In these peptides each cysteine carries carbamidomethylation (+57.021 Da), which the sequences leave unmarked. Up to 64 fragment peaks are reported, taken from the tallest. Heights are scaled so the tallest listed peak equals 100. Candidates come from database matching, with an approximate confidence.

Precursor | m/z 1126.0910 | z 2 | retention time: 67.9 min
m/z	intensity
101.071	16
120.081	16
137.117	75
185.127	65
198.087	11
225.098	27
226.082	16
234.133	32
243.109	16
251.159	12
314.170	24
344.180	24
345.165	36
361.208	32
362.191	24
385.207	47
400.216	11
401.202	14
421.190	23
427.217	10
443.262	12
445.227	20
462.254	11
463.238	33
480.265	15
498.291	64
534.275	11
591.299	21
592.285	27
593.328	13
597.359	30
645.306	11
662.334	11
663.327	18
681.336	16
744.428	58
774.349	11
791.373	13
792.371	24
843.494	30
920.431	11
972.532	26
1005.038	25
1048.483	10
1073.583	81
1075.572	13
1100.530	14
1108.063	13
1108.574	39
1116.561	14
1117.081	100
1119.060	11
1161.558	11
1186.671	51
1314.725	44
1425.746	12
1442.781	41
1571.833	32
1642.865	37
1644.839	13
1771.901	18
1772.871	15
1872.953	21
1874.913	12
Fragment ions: 185.13 (y1), 314.17 (y2), 385.21 (y3), 498.29 (y4), 597.36 (y5), 744.43 (y6), 843.49 (y7), 972.53 (y8), 1073.58 (y9), 1186.67 (y10), 1314.73 (y11), 1442.78 (y12), 1571.83 (y13), 1642.87 (y14), 1771.90 (y15), 1872.95 (y16), 1005.04 (y17²⁺), 243.11 (b2), 480.27 (b4), 1425.75 (y12-NH3), 225.10 (b2-H2O), 226.08 (b2-NH3), 361.21 (b3-H2O), 362.19 (b3-NH3), 462.25 (b4-H2O), 463.24 (b4-NH3), 591.30 (b5-H2O), 592.29 (b5-NH3), 662.33 (b6-H2O), 791.37 (b7-H2O), 1048.48 (b9-NH3), 1161.56 (b10-NH3), 101.07 (a1), 1117.08 (p-H2O²⁺), 251.16 (NK[Label:13C(6)15N(2)] internal), 344.18 (ITE internal), 120.08 (imm. F)
First choice: QNK[Label:13C(6)15N(2)]TEAEQQITEVFVLAER[Label:13C(6)15N(4)]
Probability correct: 0.99
Other possibilities: none close
Modifications: a heavy SILAC label on K3 and a heavy SILAC label on R19; Chemical formula: C84[13C]12H157N21[15N]6O34; Bond coverage: 17 of 18; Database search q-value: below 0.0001; Protein: Proliferation marker protein Ki-67 (MKI67, P46013); Location: 3096-3114; Taxon: Homo sapiens; Residues whose order the peaks leave open: Q1-N2

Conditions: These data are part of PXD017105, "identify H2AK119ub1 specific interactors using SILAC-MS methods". Source species: Homo sapiens. Sample details: strain: HEK293T; material: nuclear extract pull-down; extract: mononucleosome pull-down, in-gel digest; bait: H2AK119ub1 mononucleosome and unmodified H2A mononucleosome mixed. Protein cleavage by trypsin. The instrument was Q Exactive, and the fragmentation method was HCD.